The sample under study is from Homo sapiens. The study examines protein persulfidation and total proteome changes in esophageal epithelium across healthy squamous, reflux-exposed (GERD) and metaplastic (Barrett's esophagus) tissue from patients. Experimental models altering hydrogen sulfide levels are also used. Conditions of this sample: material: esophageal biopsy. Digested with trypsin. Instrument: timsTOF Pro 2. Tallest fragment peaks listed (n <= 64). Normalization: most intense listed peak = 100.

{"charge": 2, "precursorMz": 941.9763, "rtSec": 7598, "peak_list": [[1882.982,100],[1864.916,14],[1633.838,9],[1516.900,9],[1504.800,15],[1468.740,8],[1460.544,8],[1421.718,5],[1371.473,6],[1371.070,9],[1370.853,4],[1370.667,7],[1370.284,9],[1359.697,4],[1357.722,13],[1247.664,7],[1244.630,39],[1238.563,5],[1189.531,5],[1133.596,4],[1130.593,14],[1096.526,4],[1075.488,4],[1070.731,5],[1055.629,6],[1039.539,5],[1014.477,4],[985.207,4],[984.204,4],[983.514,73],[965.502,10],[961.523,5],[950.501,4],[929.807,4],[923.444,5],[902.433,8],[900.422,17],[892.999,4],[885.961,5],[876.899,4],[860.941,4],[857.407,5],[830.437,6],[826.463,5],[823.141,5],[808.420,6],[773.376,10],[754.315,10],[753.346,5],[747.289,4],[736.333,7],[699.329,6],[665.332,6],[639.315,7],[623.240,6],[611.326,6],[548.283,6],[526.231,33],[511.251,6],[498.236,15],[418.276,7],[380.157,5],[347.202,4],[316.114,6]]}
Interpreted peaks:
a4: 498.236
y4: 511.251
b4: 526.231
b5: 639.315
b6-NH3: 736.333
b6: 753.346
y6: 773.376
y13-NH3^2+: 808.420
b7: 900.422
y8-H2O: 965.502
y8: 983.514
y9: 1130.593
y10: 1244.630
y11: 1357.722
y12: 1504.800
Likeliest peptide: YSQFINFPIYVW(+3.99)SSK 85%
Mods: oxidation to kynurenine on W12; Chemical formula: C92H127N19O24; Precursor error: +4.2 ppm; Explained intensity: 41%; Bond coverage: 7 of 14; Protein: Endoplasmin (HSP90B1, P14625); Residues: 271-285; Taxon: Homo sapiens; Observed mass: 1881.938 Da